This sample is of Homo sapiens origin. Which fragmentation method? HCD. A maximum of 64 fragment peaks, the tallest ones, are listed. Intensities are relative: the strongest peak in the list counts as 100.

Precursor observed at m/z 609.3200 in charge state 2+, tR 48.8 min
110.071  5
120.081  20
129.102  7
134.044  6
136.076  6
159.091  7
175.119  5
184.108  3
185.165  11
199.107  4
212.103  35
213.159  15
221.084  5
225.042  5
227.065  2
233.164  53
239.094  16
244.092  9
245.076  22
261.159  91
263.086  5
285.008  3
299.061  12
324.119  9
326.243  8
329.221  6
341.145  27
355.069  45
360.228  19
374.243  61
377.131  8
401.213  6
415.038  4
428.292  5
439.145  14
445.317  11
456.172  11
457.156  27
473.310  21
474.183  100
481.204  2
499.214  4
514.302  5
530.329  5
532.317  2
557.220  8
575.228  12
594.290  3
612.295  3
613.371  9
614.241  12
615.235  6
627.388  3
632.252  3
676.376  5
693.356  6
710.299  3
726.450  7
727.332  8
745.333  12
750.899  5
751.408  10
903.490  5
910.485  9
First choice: IFLVLGTPNED
Conf.: fairly confident
Modifications: none; Theoretical neutral mass: 1216.6340 Da; Precursor error: -7.0 ppm; Explained intensity: 72%; Protein's organism: Homo sapiens; Measured neutral mass: 1216.625 Da; Order taken from the database: I1-F2
Fragment assignments:
- immonium F, 120.081
- y1, 134.044
- internal-PN-CO, 184.108
- internal-LV-CO, 185.165
- internal-TP, 199.107
- internal-PN, 212.103
- internal-LV, 213.159
- a2, 233.164
- internal-NE, 244.092
- y2-H2O, 245.076
- b2, 261.159
- y2, 263.086
- internal-LVL, 326.243
- internal-PNE, 341.145
- internal-FLV, 360.228
- b3, 374.243
- y3, 377.131
- a4, 445.317
- y4-H2O, 456.172
- y4-NH3, 457.156
- b4, 473.310
- y4, 474.183
- y5-H2O, 557.220
- y5, 575.228
- y6-H2O, 614.241
- y6, 632.252
- b7-H2O, 726.450
- y7-H2O, 727.332
- y7, 745.333